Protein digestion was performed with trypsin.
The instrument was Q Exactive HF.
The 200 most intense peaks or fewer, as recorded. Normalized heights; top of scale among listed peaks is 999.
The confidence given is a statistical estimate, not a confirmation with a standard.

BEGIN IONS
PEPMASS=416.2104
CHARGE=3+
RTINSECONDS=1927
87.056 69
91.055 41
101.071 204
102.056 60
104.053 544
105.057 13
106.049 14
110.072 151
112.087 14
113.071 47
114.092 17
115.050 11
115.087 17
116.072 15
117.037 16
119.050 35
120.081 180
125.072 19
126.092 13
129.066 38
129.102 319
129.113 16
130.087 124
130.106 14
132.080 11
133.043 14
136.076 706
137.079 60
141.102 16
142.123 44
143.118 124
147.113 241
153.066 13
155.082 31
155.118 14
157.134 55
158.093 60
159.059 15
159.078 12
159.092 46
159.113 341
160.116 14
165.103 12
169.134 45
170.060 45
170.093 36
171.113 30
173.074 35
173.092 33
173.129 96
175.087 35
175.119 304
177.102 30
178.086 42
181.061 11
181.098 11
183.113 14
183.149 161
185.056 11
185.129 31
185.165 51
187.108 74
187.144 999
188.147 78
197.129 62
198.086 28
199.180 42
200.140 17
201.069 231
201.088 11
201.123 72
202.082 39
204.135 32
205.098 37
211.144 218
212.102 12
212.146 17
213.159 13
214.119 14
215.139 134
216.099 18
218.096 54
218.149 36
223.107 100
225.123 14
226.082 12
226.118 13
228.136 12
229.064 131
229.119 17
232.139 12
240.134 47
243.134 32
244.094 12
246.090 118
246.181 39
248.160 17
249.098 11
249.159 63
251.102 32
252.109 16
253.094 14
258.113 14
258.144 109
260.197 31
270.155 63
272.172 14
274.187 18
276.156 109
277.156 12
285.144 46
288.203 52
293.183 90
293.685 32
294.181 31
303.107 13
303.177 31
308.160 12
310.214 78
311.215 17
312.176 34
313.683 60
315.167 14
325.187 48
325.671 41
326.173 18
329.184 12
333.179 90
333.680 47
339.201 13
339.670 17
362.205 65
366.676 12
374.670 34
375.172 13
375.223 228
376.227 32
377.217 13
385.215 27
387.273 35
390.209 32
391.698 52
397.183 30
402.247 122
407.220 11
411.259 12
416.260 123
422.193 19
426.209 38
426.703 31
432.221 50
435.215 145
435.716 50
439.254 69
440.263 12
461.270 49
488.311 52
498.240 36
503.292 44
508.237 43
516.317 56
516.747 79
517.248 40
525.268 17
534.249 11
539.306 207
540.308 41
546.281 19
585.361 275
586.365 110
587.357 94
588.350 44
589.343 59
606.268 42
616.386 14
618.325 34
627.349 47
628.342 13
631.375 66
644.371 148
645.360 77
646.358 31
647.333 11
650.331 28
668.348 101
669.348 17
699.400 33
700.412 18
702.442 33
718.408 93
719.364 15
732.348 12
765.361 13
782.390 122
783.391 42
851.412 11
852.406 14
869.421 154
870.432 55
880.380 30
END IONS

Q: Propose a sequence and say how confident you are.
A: {"TLYSNEHNIR": "99%"}

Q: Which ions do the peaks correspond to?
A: N immonium (87.06), E immonium (102.06), H immonium (110.07), R-NH3 immonium (112.09), R immonium (129.11), Y immonium (136.08), Y immonium isotope (137.08), y1-NH3 (158.09), y1 (175.12), a2 (187.14), a2 isotope (188.15), b2-H2O (197.13), b2 (215.14), y4(2+) (270.16), y2 (288.20), y5-H2O(2+) (325.67), y5-H2O(2+) isotope (326.17), y3-NH3 (385.22), y6(2+) (391.70), y3 (402.25), y7-H2O(2+) (426.21), y7-NH3(2+) (426.70), y7(2+) (435.22), y7(2+) isotope (435.72), y8-NH3(2+) (508.24), y8(2+) (516.75), y8(2+) isotope (517.25), y4 (539.31), y4 isotope (540.31), y5-H2O (650.33), y5 (668.35), y5 isotope (669.35), y6-NH3 (765.36), y6 (782.39), y6 isotope (783.39), y7-H2O (851.41), y7 (869.42), y7 isotope (870.43)

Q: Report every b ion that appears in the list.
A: b2.

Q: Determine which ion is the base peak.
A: The ion at m/z 187.144 is a2, corresponding to the first 2 residues (TL), charge 1+, minus CO.

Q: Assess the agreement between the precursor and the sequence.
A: Theory gives m/z 416.2107; the error is then -0.7 ppm.